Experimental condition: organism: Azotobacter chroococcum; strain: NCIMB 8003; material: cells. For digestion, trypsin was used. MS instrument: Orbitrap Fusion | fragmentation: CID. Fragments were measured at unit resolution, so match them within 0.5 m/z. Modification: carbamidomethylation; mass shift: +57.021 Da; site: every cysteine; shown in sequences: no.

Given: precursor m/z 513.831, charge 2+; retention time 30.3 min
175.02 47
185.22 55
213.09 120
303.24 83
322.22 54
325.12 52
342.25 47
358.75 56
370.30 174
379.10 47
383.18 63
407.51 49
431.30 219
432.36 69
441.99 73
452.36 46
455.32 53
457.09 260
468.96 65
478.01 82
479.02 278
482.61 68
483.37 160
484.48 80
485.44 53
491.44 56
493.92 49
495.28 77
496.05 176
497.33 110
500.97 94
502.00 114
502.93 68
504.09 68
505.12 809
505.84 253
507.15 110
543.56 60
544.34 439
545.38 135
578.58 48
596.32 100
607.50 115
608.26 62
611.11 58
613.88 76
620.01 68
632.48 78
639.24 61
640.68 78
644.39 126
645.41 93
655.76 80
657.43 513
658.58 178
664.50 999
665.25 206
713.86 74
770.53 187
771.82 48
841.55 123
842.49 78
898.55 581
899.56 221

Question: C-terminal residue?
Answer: Arginine, symbol R.

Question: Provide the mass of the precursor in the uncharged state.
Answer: Mass (neutral) 1025.647 Da, computed as (m/z − 1.00728) × 2.

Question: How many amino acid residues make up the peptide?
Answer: Peptide length = 10 residues.

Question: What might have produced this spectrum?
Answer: KGAILLNAAR
P(correct): 99%
Other contenders: none close

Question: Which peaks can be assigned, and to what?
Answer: 175.02 is y1+, 431.30 is y4+, 544.34 is y5+, 657.43 is y6+, 770.53 is y7+, 841.55 is y8+, 898.55 is y9+, 370.30 is b4+, 483.37 is b5+, 596.32 is b6+, 342.25 is a4+, 455.32 is a5+, 505.12 is p-H2O++, 432.36 is y4+ isotope, 545.38 is y5+ isotope, 658.58 is y6+ isotope, 842.49 is y8+ isotope, 899.56 is y9+ isotope

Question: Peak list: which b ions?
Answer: b4, b5 and b6.

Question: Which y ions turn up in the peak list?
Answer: y1, y4, y5, y6, y7, y8 and y9.